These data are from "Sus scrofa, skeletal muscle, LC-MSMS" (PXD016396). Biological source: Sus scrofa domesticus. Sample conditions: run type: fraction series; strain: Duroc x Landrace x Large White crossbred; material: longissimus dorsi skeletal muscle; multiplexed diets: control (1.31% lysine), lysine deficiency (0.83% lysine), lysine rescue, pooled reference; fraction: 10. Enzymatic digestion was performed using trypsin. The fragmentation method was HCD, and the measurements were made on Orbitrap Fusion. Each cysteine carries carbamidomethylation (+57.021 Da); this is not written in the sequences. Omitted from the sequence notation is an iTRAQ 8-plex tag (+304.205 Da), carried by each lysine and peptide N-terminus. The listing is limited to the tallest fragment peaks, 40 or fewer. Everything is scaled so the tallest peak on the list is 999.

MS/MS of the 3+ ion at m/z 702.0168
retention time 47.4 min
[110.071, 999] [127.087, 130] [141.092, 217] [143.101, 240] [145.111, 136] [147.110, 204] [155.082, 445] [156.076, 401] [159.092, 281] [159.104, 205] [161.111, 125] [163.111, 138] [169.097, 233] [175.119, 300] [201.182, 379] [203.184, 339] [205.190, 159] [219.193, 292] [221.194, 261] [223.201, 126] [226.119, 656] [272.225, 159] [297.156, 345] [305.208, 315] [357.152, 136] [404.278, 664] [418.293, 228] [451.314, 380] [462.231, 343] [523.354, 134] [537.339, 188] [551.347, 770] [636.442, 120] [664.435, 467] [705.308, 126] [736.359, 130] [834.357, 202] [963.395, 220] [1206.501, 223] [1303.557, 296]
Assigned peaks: 175.119 -> y1 | 462.231 -> y4 | 705.308 -> y6 | 834.357 -> y7 | 963.395 -> y8 | 1206.501 -> y10 | 1303.557 -> y11 | 404.278 -> b1 | 551.347 -> b2 | 664.435 -> b3 | 523.354 -> a2 | 636.442 -> a3 | 127.087 -> internal-PG-CO | 155.082 -> internal-PG | 110.071 -> imm(H) | 159.092 -> imm(W)
Proposed peptide: VFIHPGWEEQDASER - 0.99
PTMs: only the fixed ones | Molecular formula: C87[13C]7H138N25[15N]O29 | Calculated mass: 2103.0328 Da | Precursor mass error: -2.0 ppm | Intensity explained: 49% | Residues whose order the peaks leave open: G6-W7, Q10-D11, A12-E14